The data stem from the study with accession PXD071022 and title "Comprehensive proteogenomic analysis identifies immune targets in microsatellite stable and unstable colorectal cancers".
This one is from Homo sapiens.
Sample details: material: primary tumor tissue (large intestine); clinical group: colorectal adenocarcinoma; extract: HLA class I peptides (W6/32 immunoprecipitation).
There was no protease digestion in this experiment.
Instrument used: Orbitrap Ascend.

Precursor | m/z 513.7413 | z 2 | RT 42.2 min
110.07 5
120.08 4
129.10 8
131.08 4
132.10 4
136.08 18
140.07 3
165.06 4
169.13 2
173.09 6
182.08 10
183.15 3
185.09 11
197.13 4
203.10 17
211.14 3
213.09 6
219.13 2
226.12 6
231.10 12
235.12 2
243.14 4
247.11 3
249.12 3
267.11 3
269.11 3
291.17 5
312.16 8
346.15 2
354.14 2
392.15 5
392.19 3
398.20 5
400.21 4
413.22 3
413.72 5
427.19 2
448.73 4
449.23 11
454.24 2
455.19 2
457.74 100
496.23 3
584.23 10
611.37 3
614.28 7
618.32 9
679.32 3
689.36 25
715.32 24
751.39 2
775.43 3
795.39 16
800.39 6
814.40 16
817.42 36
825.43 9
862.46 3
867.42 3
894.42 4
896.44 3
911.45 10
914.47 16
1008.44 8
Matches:
1. DPVTSEHEL (99%)
PTMs: none
Precursor mass error: +1.5 ppm
Matched intensity: 19%
Backbone bonds with an ion: 6 of 8
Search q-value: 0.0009
From protein: Programmed cell death 1 ligand 1 (CD274, Q9NZQ7)
Residues: 145-153
Organism: Homo sapiens
Precursor neutral mass: 1025.468 Da
Stretches of unproven order: S5-E6, H7-E8
Peaks accounted for: 110.07 (Imm-H) | 132.10 (y1) | 185.09 (a2) | 213.09 (b2) | 243.14 (y2-H2O) | 312.16 (b3) | 398.20 (y3) | 614.28 (y5) | 715.32 (y6) | 814.40 (y7) | 911.45 (y8)
Likely also present: LPQANRDTL [z=2] - 211.14 (b2) | 618.32 (y5) | 689.36 (y6) | 817.42 (y7) | 914.47 (y8)